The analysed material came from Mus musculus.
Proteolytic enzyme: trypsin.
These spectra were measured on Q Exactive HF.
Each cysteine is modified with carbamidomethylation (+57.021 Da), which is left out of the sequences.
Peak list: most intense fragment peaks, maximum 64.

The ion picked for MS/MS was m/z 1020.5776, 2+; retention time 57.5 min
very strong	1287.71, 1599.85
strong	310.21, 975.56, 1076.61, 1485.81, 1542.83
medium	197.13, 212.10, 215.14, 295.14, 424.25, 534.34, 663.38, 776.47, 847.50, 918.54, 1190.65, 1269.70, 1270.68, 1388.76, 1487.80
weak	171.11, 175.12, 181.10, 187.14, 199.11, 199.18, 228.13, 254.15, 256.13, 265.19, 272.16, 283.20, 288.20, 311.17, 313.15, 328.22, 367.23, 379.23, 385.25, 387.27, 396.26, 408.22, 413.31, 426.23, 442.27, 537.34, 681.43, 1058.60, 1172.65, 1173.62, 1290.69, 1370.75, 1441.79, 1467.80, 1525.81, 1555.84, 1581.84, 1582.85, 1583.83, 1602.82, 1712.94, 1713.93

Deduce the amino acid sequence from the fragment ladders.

With a charge of 2+, the precursor at m/z 1020.5776 amounts to 2039.141 Da as a neutral molecule.

Reading from the C-terminal end, the y series starts at water plus a proton (19.018):
y1 175.12: +156.10 = R
y2 288.20: +113.08 = L/I
y3 387.27: +99.07 = V
y4 534.34: +147.07 = F
y5 663.38: +129.04 = E
y6 776.47: +113.09 = L/I
y7 847.50: +71.03 = A
y8 918.54: +71.04 = A
y9 975.56: +57.02 = G
y10 1076.61: +101.05 = T
y11 1190.65: +114.04 = N
y12 1287.71: +97.06 = P
y13 1388.76: +101.05 = T
y14 1485.81: +97.05 = P
y15 1542.83: +57.02 = G
y16 1599.85: +57.02 = G
y17 1712.94: +113.09 = L/I
Gap between the last y ion and the whole peptide (MH+): 327.21 = an unresolved gap

Here is the b series, read from the N-terminus and starting from a proton (1.007):
b2 215.14: +214.13 = a mass that would fit L/I + T
b3 328.22: +113.08 = L/I

Reading, N- to C-terminus: (214.13 Da)LLGGPTPNTGAALEFVLR (unresolved stretches are given as masses). Any L could be I.

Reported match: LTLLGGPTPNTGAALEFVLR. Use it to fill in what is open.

LT accounts for the 214.13 gap (calc. 214.132).
Whole peptide: calculated 2039.142 Da, measured 2039.141.

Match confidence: near certain, 99%
Fragment assignments: int(LG) 171.11, y1 175.12, int(PT-H2O) 181.10, a2 187.14, b2-H2O 197.13, int(PT) 199.11, int(PN) 212.10, b2 215.14, int(LGG) 228.13, int(GPT) 256.13, y2 288.20, int(TPN-H2O) 295.14, b3-H2O 310.21, int(TPN) 313.15, b3 328.22, int(TLLG) 385.25, y3 387.27, y4 534.34, b6-H2O 537.34, y5 663.38, y6 776.47, y7 847.50, y8 918.54, y9 975.56, y10-H2O 1058.60, y10 1076.61, y11-H2O 1172.65, y11-NH3 1173.62, y11 1190.65, y12-H2O 1269.70, y12-NH3 1270.68, y12 1287.71, y13-H2O 1370.75, y13 1388.76, y14-H2O 1467.80, y14 1485.81, y15-NH3 1525.81, y15 1542.83, y16-H2O 1581.84, y16-H2O iso1 1582.85, y16 1599.85, y17 1712.94